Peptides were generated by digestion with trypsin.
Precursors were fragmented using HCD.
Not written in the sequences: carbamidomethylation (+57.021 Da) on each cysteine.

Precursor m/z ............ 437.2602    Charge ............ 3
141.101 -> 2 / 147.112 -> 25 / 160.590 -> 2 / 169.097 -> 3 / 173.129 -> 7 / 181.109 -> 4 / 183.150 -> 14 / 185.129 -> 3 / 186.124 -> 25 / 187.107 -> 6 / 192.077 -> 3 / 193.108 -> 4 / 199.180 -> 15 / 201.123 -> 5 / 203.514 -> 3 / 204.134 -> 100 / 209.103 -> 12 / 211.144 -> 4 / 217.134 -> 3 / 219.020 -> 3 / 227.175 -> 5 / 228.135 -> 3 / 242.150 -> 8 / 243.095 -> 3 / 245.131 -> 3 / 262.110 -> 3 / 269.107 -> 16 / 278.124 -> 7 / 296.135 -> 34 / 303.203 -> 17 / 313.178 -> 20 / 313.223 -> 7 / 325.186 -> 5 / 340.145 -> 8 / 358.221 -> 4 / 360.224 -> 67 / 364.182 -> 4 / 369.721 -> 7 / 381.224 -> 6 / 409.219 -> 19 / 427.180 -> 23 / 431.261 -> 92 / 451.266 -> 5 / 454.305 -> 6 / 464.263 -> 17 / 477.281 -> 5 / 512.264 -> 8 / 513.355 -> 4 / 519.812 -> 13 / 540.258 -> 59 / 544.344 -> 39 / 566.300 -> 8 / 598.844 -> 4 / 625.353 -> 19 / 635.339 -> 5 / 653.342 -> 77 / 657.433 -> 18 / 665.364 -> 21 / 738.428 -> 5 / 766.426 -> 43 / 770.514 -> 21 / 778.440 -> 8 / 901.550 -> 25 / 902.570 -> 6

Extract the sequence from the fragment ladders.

Converting the precursor at m/z 437.2602 (3+) to neutral mass gives 1308.759 Da.

y ladder as read from the C-terminus, with water plus a proton (19.018) as the base:
y1 147.112: +128.094 = K
y2 204.134: +57.022 = G
y3 303.203: +99.069 = V
y4 360.224: +57.021 = G
y5 431.261: +71.037 = A
y6 544.344: +113.083 = L/I
y7 657.433: +113.089 = L/I
y8 770.514: +113.081 = L/I
y9 901.550: +131.036 = M
From the last y ion to the intact peptide (MH+): 408.22 = a gap, left open

The b-ion series, read from the N-terminus, with a start of 1.007 (one proton):
b2 201.123: +200.116 = a gap that may be L/I + S, or T + V (this step gives no order)
b4 409.219: +208.096 = a gap that may be A + H (this step gives no order)
b5 540.258: +131.039 = M
b6 653.342: +113.084 = L/I
b7 766.426: +113.084 = L/I

Sequence with mass gaps: <gap 200.116><gap 208.096>MLLLAGVGK. Leu and Ile weigh the same, so both are written L.

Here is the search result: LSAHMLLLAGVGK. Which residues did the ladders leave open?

200.116: LS, 200.116 by calculation
208.096: AH, 208.096 by calculation
Whole peptide: calculated 1308.759 Da, measured 1308.759.

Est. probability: 0.99
Fragment annotation:
| m/z | ion |
|---|---|
| 147.112 | y1+ |
| 173.129 | a2+ |
| 181.109 | int. AH-CO |
| 185.129 | int. LA |
| 186.124 | y2-H2O+ |
| 187.107 | y2-NH3+ |
| 199.180 | int. LL-CO |
| 201.123 | b2+ |
| 204.134 | y2+ |
| 209.103 | int. AH |
| 227.175 | int. LL |
| 228.135 | int. AGV |
| 242.150 | int. LAG |
| 245.131 | int. ML |
| 269.107 | int. HM |
| 278.124 | int. SAH-H2O |
| 296.135 | int. SAH |
| 303.203 | y3+ |
| 340.145 | int. AHM |
| 360.224 | y4+ |
| 381.224 | a4+ |
| 409.219 | b4+ |
| 431.261 | y5+ |
| 512.264 | a5+ |
| 519.812 | y10++ |
| 540.258 | b5+ |
| 544.344 | y6+ |
| 598.844 | y12++ |
| 653.342 | b6+ |
| 657.433 | y7+ |
| 738.428 | a7+ |
| 766.426 | b7+ |
| 770.514 | y8+ |
| 901.550 | y9+ |